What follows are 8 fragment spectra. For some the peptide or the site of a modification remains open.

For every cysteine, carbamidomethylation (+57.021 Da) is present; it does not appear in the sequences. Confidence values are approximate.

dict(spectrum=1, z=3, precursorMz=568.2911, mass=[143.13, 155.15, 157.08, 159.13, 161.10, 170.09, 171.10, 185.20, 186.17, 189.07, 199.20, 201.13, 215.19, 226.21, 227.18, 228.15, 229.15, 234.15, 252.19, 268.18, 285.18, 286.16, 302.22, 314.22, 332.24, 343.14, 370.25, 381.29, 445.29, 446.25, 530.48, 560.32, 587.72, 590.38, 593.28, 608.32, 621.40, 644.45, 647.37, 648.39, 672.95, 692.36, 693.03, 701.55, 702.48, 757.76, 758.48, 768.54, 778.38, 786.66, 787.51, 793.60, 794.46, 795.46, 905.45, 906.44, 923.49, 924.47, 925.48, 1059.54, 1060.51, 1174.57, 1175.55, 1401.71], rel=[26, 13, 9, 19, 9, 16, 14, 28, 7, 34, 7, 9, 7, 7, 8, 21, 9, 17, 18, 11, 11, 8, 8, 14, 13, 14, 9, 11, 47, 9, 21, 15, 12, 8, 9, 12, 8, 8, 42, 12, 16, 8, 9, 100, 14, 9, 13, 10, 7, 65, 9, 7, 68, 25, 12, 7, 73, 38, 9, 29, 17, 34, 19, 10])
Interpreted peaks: y1 +R(+10) at 185.20; y2 +F at 332.24; y3 +I at 445.29; y4 +D at 560.32; y5 +S at 647.37; y6 +F at 794.46; y7 +E at 923.49; y8 +K(+8) at 1059.54; y8^2 at 530.48; y9 +D at 1174.57; y9^2 at 587.72; y11^2 +GL at 672.95; y12 +G at 1401.71; y12^2 at 701.55; y13^2 +I at 757.76; y14^2 +G at 786.66; b2 +MG at 189.07; b3 +I at 302.22; y2-H2O at 314.22; y7-H2O at 905.45; y12-H2O^2 at 692.36; a2 at 161.10; y3 13C at 446.25; y5 13C at 648.39; y6 13C at 795.46; y7 13C at 924.47; y8 13C at 1060.51; y9 13C at 1175.55
Putative peptide: MGIGGLDK(+8)EFSDIFR(+10)
Conf.: 0.99
Close rivals: none
Calculated mass: 1701.8515 Da
Intensity explained: 66%
Bonds covered: 13 of 14
Order not fixed by the main ion series: G5-L6

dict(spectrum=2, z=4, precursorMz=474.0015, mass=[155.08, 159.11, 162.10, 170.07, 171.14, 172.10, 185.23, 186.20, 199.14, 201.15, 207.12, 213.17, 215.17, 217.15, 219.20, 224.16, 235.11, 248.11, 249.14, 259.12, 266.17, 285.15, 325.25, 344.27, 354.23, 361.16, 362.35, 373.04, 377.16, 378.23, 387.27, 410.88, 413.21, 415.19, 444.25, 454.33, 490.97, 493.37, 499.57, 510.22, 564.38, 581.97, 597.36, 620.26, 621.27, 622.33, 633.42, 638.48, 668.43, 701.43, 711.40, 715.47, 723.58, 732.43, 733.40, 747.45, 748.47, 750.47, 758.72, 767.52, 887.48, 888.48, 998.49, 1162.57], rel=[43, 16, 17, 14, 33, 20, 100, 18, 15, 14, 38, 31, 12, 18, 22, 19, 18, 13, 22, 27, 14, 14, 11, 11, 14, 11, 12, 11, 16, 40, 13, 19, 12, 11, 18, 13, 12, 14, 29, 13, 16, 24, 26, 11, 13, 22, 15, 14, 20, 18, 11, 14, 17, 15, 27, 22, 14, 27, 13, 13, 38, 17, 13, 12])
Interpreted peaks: y1 +K(+8) at 155.08; y3 +SK(+8) at 378.23; y4 +D at 493.37; y5 +E at 622.33; y6 +Q at 750.47; y7 +H at 887.48; y7^2 at 444.25; y9 +FQ at 1162.57; y9^2 at 581.97; y10^2 +L at 638.48; y13^2 +SGN at 767.52; b2 +IV at 213.17; y6-H2O at 732.43; y6-NH3 at 733.40; y8-NH3 at 998.49; a2 at 185.23; y7 13C at 888.48
Putative peptide: IVFSGNLFQHQEDSK(+8)K(+8)
Conf.: 0.99
Close rivals: none
Calculated mass: 1891.9763 Da
Intensity explained: 37%
Bonds covered: 10 of 15
Order not fixed by the main ion series: I1-V2, S4-N6, F8-Q9, S14-K15

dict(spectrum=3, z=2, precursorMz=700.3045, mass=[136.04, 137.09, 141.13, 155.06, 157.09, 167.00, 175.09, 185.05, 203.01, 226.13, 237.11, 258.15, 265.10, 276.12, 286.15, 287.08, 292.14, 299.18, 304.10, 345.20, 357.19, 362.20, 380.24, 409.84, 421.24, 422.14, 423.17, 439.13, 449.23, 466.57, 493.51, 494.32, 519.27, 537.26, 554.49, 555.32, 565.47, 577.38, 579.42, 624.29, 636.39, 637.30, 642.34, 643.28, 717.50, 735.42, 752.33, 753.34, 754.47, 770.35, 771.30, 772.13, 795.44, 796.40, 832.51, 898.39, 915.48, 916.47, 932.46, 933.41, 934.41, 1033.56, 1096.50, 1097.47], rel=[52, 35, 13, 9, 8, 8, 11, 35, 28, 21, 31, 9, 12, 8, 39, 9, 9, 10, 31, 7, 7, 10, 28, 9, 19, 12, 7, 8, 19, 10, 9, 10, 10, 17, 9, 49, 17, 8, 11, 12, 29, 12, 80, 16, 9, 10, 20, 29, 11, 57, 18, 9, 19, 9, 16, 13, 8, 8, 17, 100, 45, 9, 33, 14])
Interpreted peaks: y3 +GDR(+10) at 357.19; y5 +PT at 555.32; y6 +S at 642.34; y7 +Q at 770.35; y8 +Y at 933.41; y9 +Y at 1096.50; b2 +SD at 203.01; b3 +T at 304.10; y1-H2O at 167.00; y5-H2O at 537.26; y6-H2O at 624.29; y7-H2O at 752.33; y7-NH3 at 753.34; y8-H2O at 915.48; b3-H2O at 286.15; b4-H2O at 449.23; a2 at 175.09; a3 at 276.12; a4 at 439.13; y1 or b2-H2O at 185.05; imm. Y at 136.04; y6 13C at 643.28; y7-NH3 13C at 754.47; y7 13C at 771.30; y8 13C at 934.41; y9 13C at 1097.47
Putative peptide: SDTYYQSPTGDR(+10)
Conf.: 0.99
Close rivals: none
Calculated mass: 1398.5927 Da
Intensity explained: 60%
Bonds covered: 7 of 11
Order not fixed by the main ion series: S1-D2, P8-T9, G10-R12

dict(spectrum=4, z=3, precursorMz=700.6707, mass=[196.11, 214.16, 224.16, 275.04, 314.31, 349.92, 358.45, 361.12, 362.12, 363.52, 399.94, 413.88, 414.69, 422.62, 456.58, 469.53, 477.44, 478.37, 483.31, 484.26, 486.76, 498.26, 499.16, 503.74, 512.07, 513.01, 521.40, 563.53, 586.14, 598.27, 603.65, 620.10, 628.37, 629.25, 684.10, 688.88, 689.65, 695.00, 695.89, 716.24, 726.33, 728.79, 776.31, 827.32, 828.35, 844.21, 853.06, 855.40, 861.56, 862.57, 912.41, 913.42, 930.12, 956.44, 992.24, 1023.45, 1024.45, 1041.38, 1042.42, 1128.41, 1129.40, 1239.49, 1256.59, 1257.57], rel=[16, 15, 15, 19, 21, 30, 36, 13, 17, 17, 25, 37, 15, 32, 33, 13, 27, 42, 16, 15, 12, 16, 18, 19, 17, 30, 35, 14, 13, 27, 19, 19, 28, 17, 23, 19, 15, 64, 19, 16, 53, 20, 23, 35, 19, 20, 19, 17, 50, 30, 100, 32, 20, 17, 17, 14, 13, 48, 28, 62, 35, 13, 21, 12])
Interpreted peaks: y3 +YR(+10)K(+8) at 484.26; y4 +N at 598.27; y5 +Q at 726.33; y6 +E at 855.40; y7 +G at 912.41; y8 +E at 1041.38; y8^2 at 521.40; y9 +S at 1128.41; y10 +Q at 1256.59; y12^2 +AQ at 728.79; y14^2 +HE at 861.56; y15^2 +H at 930.12; b6 at 716.24; b7 +Q at 844.21; b7^2 at 422.62; b8^2 +Q at 486.76; y8-H2O at 1023.45; y10-NH3 at 1239.49; b2-H2O at 224.16; b3-H2O at 361.12; b3-NH3 at 362.12; b4-H2O at 498.26; b4-NH3 at 499.16; b7-NH3 at 827.32; a2 at 214.16; p-H2O^3 at 695.00; b7-NH3 13C at 828.35; y7 13C at 913.42; y8 13C at 1042.42; y9 13C at 1129.40; y10 13C at 1257.57
Putative peptide: QLHHEAQQSEGEQNYR(+10)K(+8)
Conf.: 0.99
Close rivals: none
Calculated mass: 2098.9899 Da
Intensity explained: 56%
Bonds covered: 12 of 16
Order not fixed by the main ion series: Q1-L2, H4-E5, Y15-K17

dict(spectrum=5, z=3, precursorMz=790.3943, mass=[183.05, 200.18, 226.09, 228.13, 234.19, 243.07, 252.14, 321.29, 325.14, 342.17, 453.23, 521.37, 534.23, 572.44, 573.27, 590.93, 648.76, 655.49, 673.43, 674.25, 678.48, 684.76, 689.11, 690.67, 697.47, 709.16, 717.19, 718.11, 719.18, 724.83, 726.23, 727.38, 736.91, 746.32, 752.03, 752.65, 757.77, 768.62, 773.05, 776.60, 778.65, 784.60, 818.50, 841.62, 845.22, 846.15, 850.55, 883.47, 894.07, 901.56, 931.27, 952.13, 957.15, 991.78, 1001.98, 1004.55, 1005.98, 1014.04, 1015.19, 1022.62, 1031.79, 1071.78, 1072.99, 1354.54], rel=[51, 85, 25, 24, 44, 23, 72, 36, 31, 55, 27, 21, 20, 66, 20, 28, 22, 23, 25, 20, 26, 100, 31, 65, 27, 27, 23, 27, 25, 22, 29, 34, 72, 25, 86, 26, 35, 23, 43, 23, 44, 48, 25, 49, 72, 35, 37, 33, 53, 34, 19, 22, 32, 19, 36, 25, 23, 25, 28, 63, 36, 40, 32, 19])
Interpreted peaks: y2 +PK(+8) at 252.14; y5 +PSK(+8) at 572.44; y6 +T at 673.43; y12^2 at 718.11; y16^2 at 894.07; y19^2 +NQI at 1071.78; b2 +QV at 228.13; b3 +N at 342.17; b7 at 727.38; b13^2 at 717.19; b18^2 at 991.78; y2-H2O at 234.19; y14-H3PO4^2 at 773.05; y16-H3PO4^2 at 845.22; y17-H3PO4^2 at 901.56; y19-H3PO4^2 at 1022.62; b4-NH3 at 453.23; a2 at 200.18; y6-H2O or b18-H2O^3 at 655.49; y15^2 or b16-H3PO4^2 at 850.55; p-H3PO4^3 at 757.77; p-H2O^3 at 784.60; y5 13C at 573.27
Putative peptide: QVNQISGAHNTS(ph)DK(+8)QTPSK(+8)PK(+8)
Conf.: 0.35
Close rivals: QVNQIS(ph)GAHNTSDK(+8)QTPSK(+8)PK(+8) - 0.30; QVNQISGAHNTSDK(+8)QT(ph)PSK(+8)PK(+8) - 0.25; QVNQISGAHNT(ph)SDK(+8)QTPSK(+8)PK(+8) - 0.05
The fragments leave the site open.

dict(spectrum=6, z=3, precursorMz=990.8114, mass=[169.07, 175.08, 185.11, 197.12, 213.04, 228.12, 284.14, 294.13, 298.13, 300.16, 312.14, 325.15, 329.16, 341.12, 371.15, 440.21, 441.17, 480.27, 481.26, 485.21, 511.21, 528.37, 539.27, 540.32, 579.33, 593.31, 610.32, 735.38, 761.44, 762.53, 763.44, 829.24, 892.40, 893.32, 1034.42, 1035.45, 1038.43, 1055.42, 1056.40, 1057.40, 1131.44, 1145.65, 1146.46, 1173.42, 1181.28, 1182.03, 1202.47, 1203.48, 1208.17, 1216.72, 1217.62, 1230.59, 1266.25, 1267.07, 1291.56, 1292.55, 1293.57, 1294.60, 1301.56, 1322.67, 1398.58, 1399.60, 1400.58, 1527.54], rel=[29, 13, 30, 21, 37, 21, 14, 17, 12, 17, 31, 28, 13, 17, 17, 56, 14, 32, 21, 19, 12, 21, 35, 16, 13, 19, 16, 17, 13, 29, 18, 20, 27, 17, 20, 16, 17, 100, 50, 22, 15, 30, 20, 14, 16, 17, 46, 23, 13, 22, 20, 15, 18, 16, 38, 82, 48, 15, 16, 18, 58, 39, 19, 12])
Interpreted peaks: y2 +EK(+8) at 284.14; y3 +S at 371.15; y4 +N at 485.21; y7 +NTE at 829.24; y9 +PE at 1055.42; y9^2 at 528.37; y10 +F at 1202.47; y11 +V at 1301.56; y12 +P at 1398.58; y13 +E at 1527.54; y21^2 at 1145.65; y22^2 +A at 1181.28; y23^2 +A at 1216.72; y24^2 +V at 1266.25; b2 +DP at 213.04; b3 +V at 312.14; b4 +Q at 440.21; b5 +V at 539.27; b6 +A at 610.32; b7^2 +A at 341.12; y9-NH3 at 1038.43; b3-H2O at 294.13; b8-NH3 at 761.44; b25-H2O^2 at 1291.56; a2 at 185.11; a5 at 511.21; b4 13C at 441.17; b5 13C at 540.32; y9 13C at 1056.40; y10 13C at 1203.48; y12 13C at 1399.60
Putative peptide: DPVQVAAPSDHGVGIEPVFPENTENSEK(+8)
Conf.: 0.99
Close rivals: none
Calculated mass: 2969.4134 Da
Intensity explained: 55%
Bonds covered: 15 of 27
Order not fixed by the main ion series: D1-P2, P8-I15, P20-E21, N22-E24, E27-K28

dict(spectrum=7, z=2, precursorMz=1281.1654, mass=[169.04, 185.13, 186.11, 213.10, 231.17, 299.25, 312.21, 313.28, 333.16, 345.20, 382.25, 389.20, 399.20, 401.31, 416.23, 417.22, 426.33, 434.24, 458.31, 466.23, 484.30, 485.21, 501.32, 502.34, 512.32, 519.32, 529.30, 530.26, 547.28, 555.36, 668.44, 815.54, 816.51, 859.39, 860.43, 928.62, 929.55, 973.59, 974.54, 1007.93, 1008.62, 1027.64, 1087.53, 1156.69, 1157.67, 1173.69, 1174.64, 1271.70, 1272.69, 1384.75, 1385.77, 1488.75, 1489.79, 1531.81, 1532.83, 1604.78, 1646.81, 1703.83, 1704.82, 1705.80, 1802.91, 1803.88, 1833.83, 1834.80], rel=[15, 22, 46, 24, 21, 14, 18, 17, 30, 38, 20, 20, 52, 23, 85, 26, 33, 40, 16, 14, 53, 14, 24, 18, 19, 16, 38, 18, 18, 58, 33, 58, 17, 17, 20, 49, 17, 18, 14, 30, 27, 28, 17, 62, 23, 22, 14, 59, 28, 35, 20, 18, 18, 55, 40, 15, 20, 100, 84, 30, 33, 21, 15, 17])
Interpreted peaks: y1 +R(+10) at 185.13; y3 +LQ at 426.33; y4 +E at 555.36; y5 +I at 668.44; y6 +F at 815.54; y7 +L at 928.62; y8 +V at 1027.64; y9 +E at 1156.69; y10 +D at 1271.70; y11 +L at 1384.75; y12 +F at 1531.81; y13 +D at 1646.81; y14 +G at 1703.83; y15 +V at 1802.91; b2 +AN at 186.11; b3 +F at 333.16; b4 +T at 434.24; b5 +L at 547.28; b2-NH3 at 169.04; b4-H2O at 416.23; b5-H2O at 529.30; a5 at 519.32; y6 13C at 816.51; y7 13C at 929.55; y9 13C at 1157.67; y11 13C at 1385.77; y12 13C at 1532.83; y14 13C at 1704.82; y15 13C at 1803.88
Putative peptide: ANFTLPDVGDFLDEVLFIELQR(+10)
Conf.: 0.99
Close rivals: none
Calculated mass: 2560.3089 Da
Intensity explained: 60%
Bonds covered: 18 of 21
Order not fixed by the main ion series: A1-N2, P6-D7, L20-Q21

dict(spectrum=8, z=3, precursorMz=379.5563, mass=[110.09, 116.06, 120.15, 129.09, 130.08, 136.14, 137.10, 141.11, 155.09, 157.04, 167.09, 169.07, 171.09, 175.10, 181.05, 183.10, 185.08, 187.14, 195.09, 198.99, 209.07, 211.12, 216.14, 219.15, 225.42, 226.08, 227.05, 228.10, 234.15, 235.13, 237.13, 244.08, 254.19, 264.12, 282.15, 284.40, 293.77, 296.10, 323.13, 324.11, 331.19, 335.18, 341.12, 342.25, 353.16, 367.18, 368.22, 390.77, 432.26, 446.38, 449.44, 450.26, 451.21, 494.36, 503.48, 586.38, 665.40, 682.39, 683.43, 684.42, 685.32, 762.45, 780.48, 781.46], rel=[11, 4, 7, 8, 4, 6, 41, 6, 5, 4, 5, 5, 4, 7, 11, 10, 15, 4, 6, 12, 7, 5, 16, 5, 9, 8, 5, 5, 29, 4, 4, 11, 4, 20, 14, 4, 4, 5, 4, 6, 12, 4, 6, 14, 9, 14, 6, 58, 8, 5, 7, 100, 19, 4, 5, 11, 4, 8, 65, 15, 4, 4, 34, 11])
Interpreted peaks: y1 +R(+10) at 185.08; y2 +P at 282.15; y3 +A at 353.16; y4 +P at 450.26; y5 +K(+8) at 586.38; y5^2 at 293.77; y6 +P at 683.43; y6^2 at 342.25; y7 +P at 780.48; y7^2 at 390.77; b2 +IN at 228.10; y1-H2O at 167.09; y2-H2O at 264.12; y4-H2O at 432.26; b2-NH3 at 211.12; y4 13C at 451.21; y6 13C at 684.42; y7 13C at 781.46
Putative peptide: INEPPK(+8)PAPR(+10)
Conf.: 0.99
Close rivals: none
Calculated mass: 1135.6469 Da
Intensity explained: 54%
Bonds covered: 8 of 9
Order not fixed by the main ion series: I1-N2

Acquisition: The biological source of the sample is Homo sapiens. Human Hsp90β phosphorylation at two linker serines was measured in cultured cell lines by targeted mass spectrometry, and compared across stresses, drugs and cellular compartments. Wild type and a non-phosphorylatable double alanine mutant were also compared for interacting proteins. Instrument: Orbitrap Fusion. MS2 resolution: low (0.5 m/z tolerance).